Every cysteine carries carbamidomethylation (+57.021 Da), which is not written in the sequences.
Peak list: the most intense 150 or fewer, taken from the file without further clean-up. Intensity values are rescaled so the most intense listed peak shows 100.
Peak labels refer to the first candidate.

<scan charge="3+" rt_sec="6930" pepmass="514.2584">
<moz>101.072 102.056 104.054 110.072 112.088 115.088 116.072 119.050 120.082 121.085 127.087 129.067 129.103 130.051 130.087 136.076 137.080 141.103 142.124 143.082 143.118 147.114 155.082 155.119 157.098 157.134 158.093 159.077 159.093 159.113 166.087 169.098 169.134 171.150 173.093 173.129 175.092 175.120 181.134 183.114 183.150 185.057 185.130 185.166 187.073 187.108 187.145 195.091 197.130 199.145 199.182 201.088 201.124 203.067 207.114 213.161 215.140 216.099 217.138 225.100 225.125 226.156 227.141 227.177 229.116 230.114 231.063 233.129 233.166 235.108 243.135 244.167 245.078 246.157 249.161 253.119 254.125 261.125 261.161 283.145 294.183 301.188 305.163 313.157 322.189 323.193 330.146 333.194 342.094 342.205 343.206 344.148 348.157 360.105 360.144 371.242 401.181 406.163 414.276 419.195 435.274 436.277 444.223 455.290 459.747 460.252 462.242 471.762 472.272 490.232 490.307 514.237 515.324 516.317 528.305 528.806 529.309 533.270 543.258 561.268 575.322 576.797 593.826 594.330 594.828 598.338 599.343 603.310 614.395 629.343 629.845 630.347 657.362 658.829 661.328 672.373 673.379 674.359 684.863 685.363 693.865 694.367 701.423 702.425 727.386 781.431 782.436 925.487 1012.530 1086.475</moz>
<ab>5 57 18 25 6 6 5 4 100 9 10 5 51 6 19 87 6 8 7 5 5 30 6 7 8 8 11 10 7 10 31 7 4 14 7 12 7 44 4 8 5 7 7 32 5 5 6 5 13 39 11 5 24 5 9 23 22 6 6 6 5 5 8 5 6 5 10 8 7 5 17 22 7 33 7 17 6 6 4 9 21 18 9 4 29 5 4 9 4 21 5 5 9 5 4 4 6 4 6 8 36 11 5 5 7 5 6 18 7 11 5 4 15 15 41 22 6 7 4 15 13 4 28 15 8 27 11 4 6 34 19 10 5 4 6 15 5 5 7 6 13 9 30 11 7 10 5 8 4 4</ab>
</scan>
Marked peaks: immonium F at 120.082, immonium Y at 136.076, immonium E at 102.056, y1 at 175.120, y3 at 435.274, a2 at 185.166, y2 at 322.189, y4 at 598.338, b2 at 213.161, b3 at 342.205, y1-NH3 at 158.093, y3 isotope at 436.277, y4 isotope at 599.343, y2-NH3 at 305.163, immonium F isotope at 121.085, y5 at 727.386, immonium Y isotope at 137.080, immonium R-NH3 at 112.088, b4 at 455.290, EDD internal at 360.105, b3 isotope at 343.206, y2 isotope at 323.193, EDD-H2O internal at 342.094, y8 at 1086.475
Proposed sequence: VIEIEDDEYLFR (99%)
Modifications: none | Formula: C70H105N15O24 | Calculated monoisotopic mass: 1539.7457 Da | Explained intensity: 30% | Bonds covered: 8 of 11 | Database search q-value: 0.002 | From protein: Uncharacterized protein (CAALFM_C601560WA, Q5A4L1) | Organism: Candida albicans | Precursor neutral mass: 1539.753 Da | Order not fixed by the main ion series: V1-I2, E5-D7

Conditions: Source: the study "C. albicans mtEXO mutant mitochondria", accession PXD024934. Sample origin: Candida albicans. The sample: material: isolated mitochondria; extract: FASP trypsin digest. Proteins were subjected to digestion with trypsin. Measured on LTQ Orbitrap Elite (HCD).